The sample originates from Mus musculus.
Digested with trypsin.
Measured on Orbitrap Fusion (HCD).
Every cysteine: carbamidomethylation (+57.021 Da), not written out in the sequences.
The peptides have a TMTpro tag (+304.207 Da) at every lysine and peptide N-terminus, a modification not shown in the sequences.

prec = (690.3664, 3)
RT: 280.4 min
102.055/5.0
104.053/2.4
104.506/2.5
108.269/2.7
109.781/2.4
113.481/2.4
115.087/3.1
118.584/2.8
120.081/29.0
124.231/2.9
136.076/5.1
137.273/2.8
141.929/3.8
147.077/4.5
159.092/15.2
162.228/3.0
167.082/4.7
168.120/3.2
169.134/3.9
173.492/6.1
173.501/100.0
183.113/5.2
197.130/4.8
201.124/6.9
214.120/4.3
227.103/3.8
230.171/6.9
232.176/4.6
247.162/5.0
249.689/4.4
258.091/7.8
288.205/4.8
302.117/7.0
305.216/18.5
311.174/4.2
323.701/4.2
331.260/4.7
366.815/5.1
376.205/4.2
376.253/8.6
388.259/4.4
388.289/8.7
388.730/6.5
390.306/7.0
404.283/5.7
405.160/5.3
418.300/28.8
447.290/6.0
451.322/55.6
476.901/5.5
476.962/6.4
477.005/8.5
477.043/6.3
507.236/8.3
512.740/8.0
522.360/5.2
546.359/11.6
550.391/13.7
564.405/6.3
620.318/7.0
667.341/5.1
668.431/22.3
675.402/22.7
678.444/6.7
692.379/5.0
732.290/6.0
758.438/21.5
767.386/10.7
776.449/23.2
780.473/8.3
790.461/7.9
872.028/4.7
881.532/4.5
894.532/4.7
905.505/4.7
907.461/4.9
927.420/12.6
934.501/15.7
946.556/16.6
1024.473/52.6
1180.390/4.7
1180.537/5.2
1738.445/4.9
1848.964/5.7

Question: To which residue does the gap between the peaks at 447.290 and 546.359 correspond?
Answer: The two peaks differ by 99.069; this matches valine (V), residue mass 99.068.

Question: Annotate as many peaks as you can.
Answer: 507.24 = y5; 620.32 = y6; 767.39 = y7; 927.42 = y8; 1024.47 = y9; 512.74 = y9^2; 376.25 = b1; 447.29 = b2; 546.36 = b3; 675.40 = b4; 776.45 = b5; 946.56 = b7; 758.44 = b5-H2O; 405.16 = internal PCF; 102.06 = E immonium; 104.05 = M immonium; 120.08 = F immonium; 305.22 = whole tag

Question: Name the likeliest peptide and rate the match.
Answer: AAVETLGVPCFLGGMSR - very strong, 99%

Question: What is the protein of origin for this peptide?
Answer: 2-hydroxyacyl-CoA lyase 2 (Ilvbl, Q8BU33), residues 306 to 322.

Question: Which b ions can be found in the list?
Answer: b1, b2, b3, b4, b5 and b7.